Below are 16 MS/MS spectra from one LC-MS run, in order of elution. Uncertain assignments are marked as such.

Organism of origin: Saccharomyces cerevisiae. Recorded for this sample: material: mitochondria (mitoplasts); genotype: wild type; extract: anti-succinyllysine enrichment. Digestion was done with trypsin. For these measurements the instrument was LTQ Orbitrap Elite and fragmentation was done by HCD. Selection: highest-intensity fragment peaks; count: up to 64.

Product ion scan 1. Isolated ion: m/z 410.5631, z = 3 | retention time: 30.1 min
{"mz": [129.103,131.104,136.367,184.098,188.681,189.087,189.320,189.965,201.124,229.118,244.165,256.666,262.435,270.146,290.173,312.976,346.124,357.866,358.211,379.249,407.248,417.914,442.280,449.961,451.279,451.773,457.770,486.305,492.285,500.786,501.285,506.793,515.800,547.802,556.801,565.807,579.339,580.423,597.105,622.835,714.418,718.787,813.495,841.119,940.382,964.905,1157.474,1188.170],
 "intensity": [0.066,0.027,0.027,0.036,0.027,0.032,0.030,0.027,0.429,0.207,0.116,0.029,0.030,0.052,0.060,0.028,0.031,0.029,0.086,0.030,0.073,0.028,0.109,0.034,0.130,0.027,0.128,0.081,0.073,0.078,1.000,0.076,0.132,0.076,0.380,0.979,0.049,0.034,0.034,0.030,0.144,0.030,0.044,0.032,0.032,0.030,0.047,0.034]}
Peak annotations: y8^2+ = 501.285, y9^2+ = 565.807, a2 = 201.124, y9-H2O^2+ = 556.801, b2 = 229.118, y5 = 714.418, y7^2+ = 457.770, y2 = 244.165, y3 = 358.211, y4 = 486.305, y6^2+ = 407.248, y8-H2O^2+ = 492.285, y1-H2O = 129.103, y6 = 813.495, int. ST = 189.087
Putative IDs:
1. VESTVK(succ)KNPK (firm)
Error: +0.9 ppm | Backbone bonds with an ion: 8 of 9 | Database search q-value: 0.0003 | Protein: ATP synthase subunit 5, mitochondrial (ATP5, P09457) | Species: Saccharomyces cerevisiae | Order not fixed by the main ion series: P9-K10

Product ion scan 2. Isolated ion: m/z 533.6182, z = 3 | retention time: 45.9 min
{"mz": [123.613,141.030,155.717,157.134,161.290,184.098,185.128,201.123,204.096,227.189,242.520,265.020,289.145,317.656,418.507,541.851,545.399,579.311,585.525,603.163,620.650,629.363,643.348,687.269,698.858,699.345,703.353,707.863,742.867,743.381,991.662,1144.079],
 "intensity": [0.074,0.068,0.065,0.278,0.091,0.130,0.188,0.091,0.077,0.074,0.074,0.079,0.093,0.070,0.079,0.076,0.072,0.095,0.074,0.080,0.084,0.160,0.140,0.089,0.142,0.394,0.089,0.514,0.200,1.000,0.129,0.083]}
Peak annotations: y13^2+ = 743.381, y12^2+ = 707.863, y12-NH3^2+ = 699.345, a2 = 157.134, b2 = 185.128, y6 = 629.363, y12-H2O^2+ = 698.858, y10^2+ = 579.311
Putative IDs:
1. IAEQAQTK(succ)AADKPK (tentative)
2. IAEQAQTKAADKPK(succ) (speculative)
Same sequence; the site is what is uncertain.
Protein: Pyruvate dehydrogenase complex protein X component, mitochondrial (PDX1, P16451) | Species: Saccharomyces cerevisiae

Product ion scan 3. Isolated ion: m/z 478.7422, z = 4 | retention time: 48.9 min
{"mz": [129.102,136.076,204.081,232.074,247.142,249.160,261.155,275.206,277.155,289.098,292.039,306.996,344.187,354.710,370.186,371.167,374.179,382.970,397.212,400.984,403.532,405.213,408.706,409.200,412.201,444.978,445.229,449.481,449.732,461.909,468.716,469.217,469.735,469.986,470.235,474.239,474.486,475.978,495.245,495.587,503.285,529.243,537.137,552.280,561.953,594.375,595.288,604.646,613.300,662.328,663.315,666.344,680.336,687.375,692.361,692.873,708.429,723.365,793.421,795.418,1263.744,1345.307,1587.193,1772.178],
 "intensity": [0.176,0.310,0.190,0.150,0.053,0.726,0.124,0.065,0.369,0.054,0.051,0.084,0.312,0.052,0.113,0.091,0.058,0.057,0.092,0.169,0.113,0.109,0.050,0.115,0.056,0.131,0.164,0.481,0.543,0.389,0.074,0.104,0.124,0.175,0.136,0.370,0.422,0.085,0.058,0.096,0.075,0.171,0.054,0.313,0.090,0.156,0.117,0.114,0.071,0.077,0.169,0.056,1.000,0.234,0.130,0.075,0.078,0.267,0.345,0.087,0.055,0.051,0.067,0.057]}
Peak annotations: prec-NH3^4+ = 474.486, y12^3+ = 461.909, prec-H2O^4+ = 474.239, y6^2+ = 344.187, immonium Y = 136.076, y6 = 687.375, y1-H2O = 129.102, b3 = 529.243, y12^2+ = 692.361, b9^3+ = 409.200, b5^2+ = 371.167, y14^3+ = 561.953, b9^2+ = 613.300, y2 = 275.206, y7^2+ = 408.706
Putative IDs:
1. K(succ)YHPDINKEPDAEKK (good)
Error: +1.2 ppm | Backbone bonds with an ion: 6 of 14 | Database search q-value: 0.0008 | Protein: DnaJ homolog 1, mitochondrial (MDJ1, P35191) | Species: Saccharomyces cerevisiae | Order not fixed by the main ion series: Y2-H3, P4-D5, I6-K8, P10-E13

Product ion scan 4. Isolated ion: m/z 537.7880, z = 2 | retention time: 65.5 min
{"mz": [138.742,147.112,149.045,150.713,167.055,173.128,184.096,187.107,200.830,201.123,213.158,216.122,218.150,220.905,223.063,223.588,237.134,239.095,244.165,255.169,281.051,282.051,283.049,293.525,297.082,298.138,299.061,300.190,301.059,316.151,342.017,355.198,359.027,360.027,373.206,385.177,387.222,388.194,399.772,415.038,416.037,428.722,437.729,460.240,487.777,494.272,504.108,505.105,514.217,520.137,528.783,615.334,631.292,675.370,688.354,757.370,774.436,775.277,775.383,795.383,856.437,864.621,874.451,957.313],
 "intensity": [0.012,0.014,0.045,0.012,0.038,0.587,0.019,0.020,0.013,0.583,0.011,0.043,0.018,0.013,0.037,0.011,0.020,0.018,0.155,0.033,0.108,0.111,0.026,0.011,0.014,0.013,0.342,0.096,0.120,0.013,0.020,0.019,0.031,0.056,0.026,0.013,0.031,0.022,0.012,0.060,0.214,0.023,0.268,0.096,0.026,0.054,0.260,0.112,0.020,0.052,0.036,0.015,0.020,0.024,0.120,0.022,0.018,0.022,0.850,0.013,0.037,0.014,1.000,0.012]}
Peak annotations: y7 = 874.451, y6 = 775.383, a2 = 173.128, b2 = 201.123, y7^2+ = 437.729, y2 = 244.165, y5 = 688.354, y4 = 460.240, b3 = 300.190, y8^2+ = 494.272, y7-H2O = 856.437, prec-H2O^2+ = 528.783, b4 = 387.222, y3 = 373.206, y7-H2O^2+ = 428.722, y6^2+ = 388.194, y6-H2O = 757.370, int. VS = 187.107, y3-H2O = 355.198, b5 = 615.334, y1 = 147.112, int. SK(succ) = 316.151, int. SK(succ)-H2O = 298.138, int. LV = 213.158
Putative IDs:
1. SLVSK(succ)SEPK (firm)
Error: +0.9 ppm | Backbone bonds with an ion: 8 of 8 | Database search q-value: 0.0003 | Protein: Cytochrome b-c1 complex subunit 2, mitochondrial (QCR2, P07257) | Species: Saccharomyces cerevisiae | Order not fixed by the main ion series: none

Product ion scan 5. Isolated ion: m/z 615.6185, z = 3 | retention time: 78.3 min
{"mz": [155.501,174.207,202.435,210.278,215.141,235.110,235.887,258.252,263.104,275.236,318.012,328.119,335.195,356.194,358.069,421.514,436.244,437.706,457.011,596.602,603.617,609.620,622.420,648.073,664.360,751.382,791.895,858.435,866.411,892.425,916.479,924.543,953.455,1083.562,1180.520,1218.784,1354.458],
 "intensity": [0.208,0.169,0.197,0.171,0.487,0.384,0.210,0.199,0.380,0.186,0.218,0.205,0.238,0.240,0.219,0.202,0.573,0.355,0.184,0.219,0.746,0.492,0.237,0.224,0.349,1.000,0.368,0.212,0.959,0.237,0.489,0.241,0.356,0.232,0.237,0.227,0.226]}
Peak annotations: y6 = 751.382, y7 = 866.411, y4 = 436.244, prec-H2O^3+ = 609.620, a2 = 235.110, b2 = 263.104, y14^2+ = 791.895, y8 = 953.455, b8-H2O^2+ = 437.706, y5 = 664.360, y3 = 335.195, b8 = 892.425
Putative IDs:
1. DFKLEDSGSDSK(succ)TSTK (good)
Error: +0.7 ppm | Backbone bonds with an ion: 7 of 15 | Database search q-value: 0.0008 | Protein: Dihydrolipoyllysine-residue acetyltransferase component of pyruvate dehydrogenase complex, mitochondrial (LAT1, P12695) | Species: Saccharomyces cerevisiae | Order not fixed by the main ion series: D1-F2, K3-G8, S14-K16

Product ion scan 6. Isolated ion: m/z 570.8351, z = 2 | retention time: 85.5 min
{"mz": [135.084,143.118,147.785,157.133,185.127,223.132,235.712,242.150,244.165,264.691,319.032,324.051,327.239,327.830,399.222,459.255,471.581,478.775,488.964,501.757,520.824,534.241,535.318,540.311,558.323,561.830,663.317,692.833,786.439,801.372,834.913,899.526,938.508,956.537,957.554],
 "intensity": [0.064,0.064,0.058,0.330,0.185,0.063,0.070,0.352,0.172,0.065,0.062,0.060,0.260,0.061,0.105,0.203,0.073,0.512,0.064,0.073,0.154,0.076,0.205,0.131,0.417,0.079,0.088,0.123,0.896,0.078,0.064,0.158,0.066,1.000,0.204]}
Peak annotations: y8 = 956.537, y6 = 786.439, y8^2+ = 478.775, y5 = 558.323, b3 = 242.150, a2 = 157.133, y9^2+ = 535.318, y4 = 459.255, b2 = 185.127, y2 = 244.165, y7 = 899.526, y5-H2O = 540.311, int. GIK(succ) = 399.222, prec-H2O^2+ = 561.830
Putative IDs:
1. ALGIK(succ)VTNPK (firm)
Error: +0.5 ppm | Backbone bonds with an ion: 7 of 9 | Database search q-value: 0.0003 | Protein: Large ribosomal subunit protein eL32 (RPL32, P38061) | Species: Saccharomyces cerevisiae | Order not fixed by the main ion series: T7-N8, P9-K10

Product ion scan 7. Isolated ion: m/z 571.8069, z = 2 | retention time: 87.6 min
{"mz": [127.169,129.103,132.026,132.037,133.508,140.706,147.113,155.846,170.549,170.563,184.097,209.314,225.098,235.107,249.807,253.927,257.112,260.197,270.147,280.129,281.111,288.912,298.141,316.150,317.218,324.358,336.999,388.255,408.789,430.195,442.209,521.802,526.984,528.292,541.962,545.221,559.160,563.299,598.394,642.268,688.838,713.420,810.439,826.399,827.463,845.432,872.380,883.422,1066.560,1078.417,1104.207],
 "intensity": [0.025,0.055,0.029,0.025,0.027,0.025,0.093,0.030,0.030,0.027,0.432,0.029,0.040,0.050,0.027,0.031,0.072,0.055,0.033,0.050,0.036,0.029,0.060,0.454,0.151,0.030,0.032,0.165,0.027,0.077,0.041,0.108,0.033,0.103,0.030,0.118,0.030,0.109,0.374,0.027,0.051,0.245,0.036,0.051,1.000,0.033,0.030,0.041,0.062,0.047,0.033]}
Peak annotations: y8 = 827.463, b2 = 316.150, y6 = 598.394, y7 = 713.420, y4 = 388.255, y3 = 317.218, b4 = 545.221, prec-NH3^2+ = 563.299, y9^2+ = 528.292, y1 = 147.113, b3 = 430.195, b2-H2O = 298.141, y1-H2O = 129.103, y2 = 260.197, b7 = 826.399, b8^2+ = 442.209, b8 = 883.422, y8-NH3 = 810.439, b5 = 642.268
Putative IDs:
1. SK(succ)NDPIAGLK (firm)
Error: +1.2 ppm | Backbone bonds with an ion: 9 of 9 | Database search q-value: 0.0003 | Protein: Pyruvate dehydrogenase E1 component subunit alpha, mitochondrial (PDA1, P16387) | Species: Saccharomyces cerevisiae | Order not fixed by the main ion series: none

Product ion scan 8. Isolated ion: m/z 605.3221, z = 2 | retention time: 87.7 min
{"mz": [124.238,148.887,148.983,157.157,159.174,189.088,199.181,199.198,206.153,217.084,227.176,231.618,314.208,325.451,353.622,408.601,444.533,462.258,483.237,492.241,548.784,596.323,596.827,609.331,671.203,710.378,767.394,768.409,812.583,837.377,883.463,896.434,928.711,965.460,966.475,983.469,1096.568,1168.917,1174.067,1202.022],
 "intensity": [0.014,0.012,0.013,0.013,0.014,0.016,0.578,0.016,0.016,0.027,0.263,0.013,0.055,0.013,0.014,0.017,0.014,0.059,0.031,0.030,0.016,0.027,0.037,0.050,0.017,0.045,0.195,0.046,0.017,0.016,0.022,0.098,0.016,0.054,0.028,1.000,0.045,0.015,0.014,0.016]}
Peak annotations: y8 = 983.469, a2 = 199.181, b2 = 227.176, y6 = 767.394, y7 = 896.434, y3 = 462.258, b3 = 314.208, y8-H2O = 965.460, y4 = 609.331, y9 = 1096.568, y5 = 710.378, prec-H2O^2+ 13C = 596.827, y8-H2O^2+ = 483.237, y8^2+ = 492.241, prec-H2O^2+ = 596.323, int. SE = 217.084, int. SE-CO = 189.088, y9^2+ = 548.784
Putative IDs:
1. LISEGTFSK(succ)K (fair)
2. LISEGTFSKK(succ) (speculative)
Same sequence; the site is what is uncertain.
Protein: 2-oxoglutarate dehydrogenase, mitochondrial (KGD1, P20967) | Species: Saccharomyces cerevisiae

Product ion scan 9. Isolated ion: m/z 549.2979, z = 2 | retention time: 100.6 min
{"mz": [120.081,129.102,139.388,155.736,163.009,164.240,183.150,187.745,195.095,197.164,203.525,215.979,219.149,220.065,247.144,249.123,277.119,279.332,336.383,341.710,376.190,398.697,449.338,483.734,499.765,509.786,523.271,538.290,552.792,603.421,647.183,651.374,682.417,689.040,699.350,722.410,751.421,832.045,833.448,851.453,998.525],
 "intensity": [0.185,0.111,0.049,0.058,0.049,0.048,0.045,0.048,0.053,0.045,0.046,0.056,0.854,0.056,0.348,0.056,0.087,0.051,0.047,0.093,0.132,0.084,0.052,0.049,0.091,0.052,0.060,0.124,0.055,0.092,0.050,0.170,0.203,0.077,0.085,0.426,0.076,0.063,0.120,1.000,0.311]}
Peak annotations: y6 = 851.453, a2 = 219.149, y5 = 722.410, b2 = 247.144, y7 = 998.525, immonium F = 120.081, y4 = 651.374, b3 = 376.190, y3 = 538.290, y6-H2O = 833.448, y1-H2O = 129.102, y7^2+ = 499.765, int. FE = 277.119, int. FE-CO = 249.123
Putative IDs:
1. VFEALK(succ)YK (tentative)
2. VFEALKYK(succ) (speculative)
Same sequence; the site is what is uncertain.
Protein: Cytochrome c oxidase subunit 6, mitochondrial (COX6, P00427) | Species: Saccharomyces cerevisiae

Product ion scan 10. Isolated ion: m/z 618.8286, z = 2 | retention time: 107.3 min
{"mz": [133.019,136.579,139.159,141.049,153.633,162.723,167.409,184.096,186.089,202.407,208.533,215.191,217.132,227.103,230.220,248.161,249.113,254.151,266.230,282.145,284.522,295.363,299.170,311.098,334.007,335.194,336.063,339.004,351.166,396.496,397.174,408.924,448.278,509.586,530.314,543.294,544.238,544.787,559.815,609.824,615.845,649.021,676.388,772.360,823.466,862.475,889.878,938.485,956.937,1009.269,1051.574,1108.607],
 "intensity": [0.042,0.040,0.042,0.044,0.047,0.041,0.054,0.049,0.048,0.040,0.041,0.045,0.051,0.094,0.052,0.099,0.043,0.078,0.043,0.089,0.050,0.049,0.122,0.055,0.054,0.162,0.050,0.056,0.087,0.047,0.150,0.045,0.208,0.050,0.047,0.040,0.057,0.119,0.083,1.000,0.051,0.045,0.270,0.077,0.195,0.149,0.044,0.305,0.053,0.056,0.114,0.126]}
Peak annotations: prec-H2O^2+ = 609.824, y7 = 938.485, y5 = 676.388, y4 = 448.278, y6 = 823.466, y3 = 335.194, b4-NH3 = 397.174, y9 = 1108.607, b3 = 299.170, y8 = 1051.574, y2 = 248.161, b3-NH3 = 282.145, b6-NH3 = 772.360, b5-NH3 = 544.238, b2 = 186.089
Putative IDs:
1. QGLDFK(succ)LSTK (firm)
Error: +2.3 ppm | Backbone bonds with an ion: 8 of 9 | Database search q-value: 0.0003 | Protein: Dihydrolipoyl dehydrogenase, mitochondrial (LPD1, P09624) | Species: Saccharomyces cerevisiae | Order not fixed by the main ion series: T9-K10

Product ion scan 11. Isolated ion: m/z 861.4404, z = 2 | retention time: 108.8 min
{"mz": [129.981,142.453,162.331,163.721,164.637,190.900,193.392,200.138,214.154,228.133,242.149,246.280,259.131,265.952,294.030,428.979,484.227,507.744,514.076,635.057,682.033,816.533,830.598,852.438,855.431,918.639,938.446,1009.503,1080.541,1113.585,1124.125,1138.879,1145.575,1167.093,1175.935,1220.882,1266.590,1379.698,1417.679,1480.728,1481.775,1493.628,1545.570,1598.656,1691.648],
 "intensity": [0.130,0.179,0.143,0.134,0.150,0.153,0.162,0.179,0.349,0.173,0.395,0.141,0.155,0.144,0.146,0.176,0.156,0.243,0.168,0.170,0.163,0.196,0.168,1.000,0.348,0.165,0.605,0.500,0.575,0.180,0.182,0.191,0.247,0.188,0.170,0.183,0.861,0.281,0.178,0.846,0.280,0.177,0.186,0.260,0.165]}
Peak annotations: prec-H2O^2+ = 852.438, y11 = 1266.590, y13 = 1480.728, y7 = 938.446, y9 = 1080.541, y8 = 1009.503, b2 = 242.149, a2 = 214.154, y12 = 1379.698
Putative IDs:
1. QITIGEAATEK(succ)GFTR (good)
Error: +1.8 ppm | Backbone bonds with an ion: 6 of 14 | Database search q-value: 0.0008 | Protein: C-1-tetrahydrofolate synthase, mitochondrial (MIS1, P09440) | Species: Saccharomyces cerevisiae | Order not fixed by the main ion series: Q1-I2, G5-E6, T9-R15

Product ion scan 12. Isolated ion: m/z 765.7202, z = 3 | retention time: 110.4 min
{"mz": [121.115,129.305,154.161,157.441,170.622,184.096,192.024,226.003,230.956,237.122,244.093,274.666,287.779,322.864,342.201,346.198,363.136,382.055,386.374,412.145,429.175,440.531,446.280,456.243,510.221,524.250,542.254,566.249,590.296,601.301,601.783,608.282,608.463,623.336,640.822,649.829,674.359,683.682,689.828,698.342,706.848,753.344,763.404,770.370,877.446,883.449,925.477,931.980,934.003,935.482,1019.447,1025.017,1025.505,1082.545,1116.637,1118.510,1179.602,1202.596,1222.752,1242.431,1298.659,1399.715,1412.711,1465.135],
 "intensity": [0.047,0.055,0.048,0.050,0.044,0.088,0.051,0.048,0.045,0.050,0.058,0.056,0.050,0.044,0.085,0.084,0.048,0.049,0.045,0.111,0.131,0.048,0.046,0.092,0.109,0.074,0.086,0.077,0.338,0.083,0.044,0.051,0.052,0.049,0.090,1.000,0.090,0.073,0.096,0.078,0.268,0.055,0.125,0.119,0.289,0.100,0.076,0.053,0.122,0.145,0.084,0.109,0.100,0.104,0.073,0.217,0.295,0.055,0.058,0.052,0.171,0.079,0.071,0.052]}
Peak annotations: y12^2+ = 649.829, y15^2+ = 877.446, y13^2+ = 706.848, y12 = 1298.659, b5 = 429.175, y14^2+ = 763.404, y16^2+ = 934.003, b7 = 770.370, b5-NH3 = 412.145, y18-H2O^2+ = 1025.017, y19-NH3^2+ = 1082.545, b8 = 883.449, y18-NH3^2+ = 1025.505, int. K(succ)IN = 456.243, y12-H2O^2+ = 640.822, b6 = 542.254, int. IK(succ) = 342.201, y11^2+ = 601.301, y13-NH3^2+ = 698.342, y16-NH3^2+ = 925.477, b6-H2O = 524.250, y13 = 1412.711, int. NE = 244.093, b7-NH3 = 753.344
Putative IDs:
1. GGNEAIK(succ)INPPTGADFHITSR (good)
Error: +4.2 ppm | Backbone bonds with an ion: 6 of 20 | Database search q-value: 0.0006 | Order not fixed by the main ion series: G1-A5, P11-R21

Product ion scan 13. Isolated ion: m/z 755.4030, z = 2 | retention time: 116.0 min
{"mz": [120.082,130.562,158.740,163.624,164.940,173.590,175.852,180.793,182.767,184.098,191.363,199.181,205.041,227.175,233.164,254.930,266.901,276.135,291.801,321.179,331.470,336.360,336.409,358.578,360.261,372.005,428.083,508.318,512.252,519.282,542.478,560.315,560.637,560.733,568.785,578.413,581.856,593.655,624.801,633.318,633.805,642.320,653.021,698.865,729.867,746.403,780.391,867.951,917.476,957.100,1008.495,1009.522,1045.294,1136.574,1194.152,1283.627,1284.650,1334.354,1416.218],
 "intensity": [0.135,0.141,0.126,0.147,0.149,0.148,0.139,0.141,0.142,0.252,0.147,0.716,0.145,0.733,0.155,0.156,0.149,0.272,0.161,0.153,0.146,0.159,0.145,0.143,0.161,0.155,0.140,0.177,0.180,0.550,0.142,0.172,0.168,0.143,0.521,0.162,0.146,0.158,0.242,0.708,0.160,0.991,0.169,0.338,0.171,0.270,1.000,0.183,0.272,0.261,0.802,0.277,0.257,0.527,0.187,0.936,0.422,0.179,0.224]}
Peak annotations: y7 = 780.391, y10^2+ = 642.320, y10 = 1283.627, y8 = 1008.495, b2 = 227.175, a2 = 199.181, y6 = 633.318, y5 = 519.282, y9 = 1136.574, y9^2+ = 568.785, y11^2+ = 698.865, int. FQ = 276.135, prec-H2O^2+ = 746.403, y10-NH3^2+ = 633.805, y3 = 321.179, immonium F = 120.082
Putative IDs:
1. ILFQK(succ)FNPTSSK (firm)
Error: +2.6 ppm | Backbone bonds with an ion: 8 of 11 | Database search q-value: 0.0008 | Protein: Proline dehydrogenase, mitochondrial (PUT1, P09368) | Species: Saccharomyces cerevisiae | Order not fixed by the main ion series: P8-T9, S10-K12

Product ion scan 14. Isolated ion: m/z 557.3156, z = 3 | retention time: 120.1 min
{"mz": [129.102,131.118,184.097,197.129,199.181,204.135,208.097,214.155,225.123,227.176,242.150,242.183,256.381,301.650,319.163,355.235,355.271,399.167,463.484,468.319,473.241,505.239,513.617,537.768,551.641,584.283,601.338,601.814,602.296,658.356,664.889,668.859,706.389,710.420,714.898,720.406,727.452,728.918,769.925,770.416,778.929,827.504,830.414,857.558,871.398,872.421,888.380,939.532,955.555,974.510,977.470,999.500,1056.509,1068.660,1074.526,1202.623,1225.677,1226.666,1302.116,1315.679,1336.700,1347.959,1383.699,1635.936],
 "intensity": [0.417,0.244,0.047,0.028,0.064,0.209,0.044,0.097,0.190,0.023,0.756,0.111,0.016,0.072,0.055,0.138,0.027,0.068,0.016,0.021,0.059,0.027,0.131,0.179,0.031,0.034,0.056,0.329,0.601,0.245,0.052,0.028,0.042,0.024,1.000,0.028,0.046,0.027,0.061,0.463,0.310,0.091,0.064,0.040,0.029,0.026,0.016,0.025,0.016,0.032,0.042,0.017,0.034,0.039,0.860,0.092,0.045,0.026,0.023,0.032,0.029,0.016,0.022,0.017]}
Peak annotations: y11^2+ = 714.898, y8 = 1074.526, b2 = 242.150, y5 = 602.296, y12-NH3^2+ = 770.416, y1-H2O = 129.102, y9^2+ = 601.814, y12^2+ = 778.929, y10^2+ = 658.356, y2 = 204.135, b2-NH3 = 225.123, y8^2+ = 537.768, b3 = 355.235, a2 = 214.155, y9 = 1202.623, y5^2+ = 301.650, int. PWD = 399.167, int. LL-CO = 199.181, y6 = 830.414, y12-H2O^2+ = 769.925, int. PFK(succ) = 473.241, int. KPFK(succ) = 601.338, y3 = 319.163, y7 = 977.470, y11-NH3^2+ = 706.389, y8-H2O = 1056.509, y5-H2O = 584.283, prec-NH3^3+ = 551.641, int. PFK(succ)PWD = 871.398, y4 = 505.239, int. LLK = 355.271, int. LL = 227.176, b4 = 468.319
Putative IDs:
1. LQLLKPFK(succ)PWDGK (firm)
Error: +0.6 ppm | Backbone bonds with an ion: 11 of 12 | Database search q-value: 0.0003 | Protein: Aconitate hydratase, mitochondrial (ACO1, P19414) | Species: Saccharomyces cerevisiae | Order not fixed by the main ion series: G12-K13

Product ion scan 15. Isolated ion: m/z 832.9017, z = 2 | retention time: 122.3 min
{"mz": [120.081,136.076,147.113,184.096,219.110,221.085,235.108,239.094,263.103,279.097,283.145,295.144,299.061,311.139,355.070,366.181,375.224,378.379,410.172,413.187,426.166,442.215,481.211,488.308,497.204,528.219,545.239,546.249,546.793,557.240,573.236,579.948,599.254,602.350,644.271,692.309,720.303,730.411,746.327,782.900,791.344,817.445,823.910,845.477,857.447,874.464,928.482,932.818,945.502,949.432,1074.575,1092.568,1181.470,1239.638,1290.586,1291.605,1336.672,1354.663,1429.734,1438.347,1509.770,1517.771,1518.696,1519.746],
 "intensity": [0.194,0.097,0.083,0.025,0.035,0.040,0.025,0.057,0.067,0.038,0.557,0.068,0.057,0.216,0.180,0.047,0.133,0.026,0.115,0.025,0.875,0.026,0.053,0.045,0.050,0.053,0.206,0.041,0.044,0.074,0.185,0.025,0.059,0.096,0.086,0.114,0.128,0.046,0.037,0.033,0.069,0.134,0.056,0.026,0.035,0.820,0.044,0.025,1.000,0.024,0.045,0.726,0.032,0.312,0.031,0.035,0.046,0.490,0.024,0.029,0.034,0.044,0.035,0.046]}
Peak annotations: y8 = 945.502, b3 = 426.166, y7 = 874.464, y9 = 1092.568, a2 = 283.145, y11 = 1354.663, y10 = 1239.638, b2 = 311.139, a4 = 545.239, immonium F = 120.081, b4 = 573.236, y6 = 817.445, y2 = 375.224, b5 = 720.303, int. DFF = 410.172, a5 = 692.309, immonium Y = 136.076, y4 = 602.350, y1 = 147.113, b6 = 791.344, int. FF = 295.144, int. DF = 263.103, int. DFFA = 481.211, int. FFA = 366.181, y5 = 730.411, y3 = 488.308, y8-NH3 = 928.482, y9^2+ = 546.793, int. YD = 279.097, b12 = 1518.696, y7-NH3 = 857.447, b11 = 1290.586, int. DF-CO = 235.108
Putative IDs:
1. FYDFFAGSQNLK(succ)K (firm)
Error: +0.4 ppm | Backbone bonds with an ion: 11 of 12 | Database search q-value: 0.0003 | Protein: Glycerol-3-phosphate dehydrogenase, mitochondrial (GUT2, P32191) | Species: Saccharomyces cerevisiae | Order not fixed by the main ion series: F1-Y2

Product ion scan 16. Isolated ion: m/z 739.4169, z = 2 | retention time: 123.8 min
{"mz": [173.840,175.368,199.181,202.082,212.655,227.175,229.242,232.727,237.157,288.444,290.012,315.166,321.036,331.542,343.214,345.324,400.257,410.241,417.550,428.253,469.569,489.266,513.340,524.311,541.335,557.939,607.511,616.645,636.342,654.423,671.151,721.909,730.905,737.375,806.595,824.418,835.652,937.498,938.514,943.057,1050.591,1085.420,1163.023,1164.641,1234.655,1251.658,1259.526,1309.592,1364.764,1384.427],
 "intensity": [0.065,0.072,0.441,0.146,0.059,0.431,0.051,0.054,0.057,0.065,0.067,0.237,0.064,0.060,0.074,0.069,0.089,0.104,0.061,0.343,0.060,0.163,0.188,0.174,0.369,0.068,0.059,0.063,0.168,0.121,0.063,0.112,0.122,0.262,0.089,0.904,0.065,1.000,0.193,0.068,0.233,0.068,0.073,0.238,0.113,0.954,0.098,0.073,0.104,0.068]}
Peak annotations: y7 = 937.498, y10 = 1251.658, y6 = 824.418, a2 = 199.181, b2 = 227.175, b5 = 541.335, b4 = 428.253, y5 = 737.375, y9 = 1164.641, int. LSN = 315.166, y8 = 1050.591, a5 = 513.340, b5-NH3 = 524.311, y4 = 636.342, y3 = 489.266, int. SN = 202.082, prec-NH3^2+ = 730.905, b6 = 654.423, y10-NH3 = 1234.655, y11 = 1364.764, b4-H2O = 410.241, a4 = 400.257
Putative IDs:
1. LLSNLLSTFNK(succ)K (fair)
2. LLSNLLSTFNKK(succ) (speculative)
Same sequence; the site is what is uncertain.
Protein: MICOS complex subunit MIC60 (MIC60, P36112) | Species: Saccharomyces cerevisiae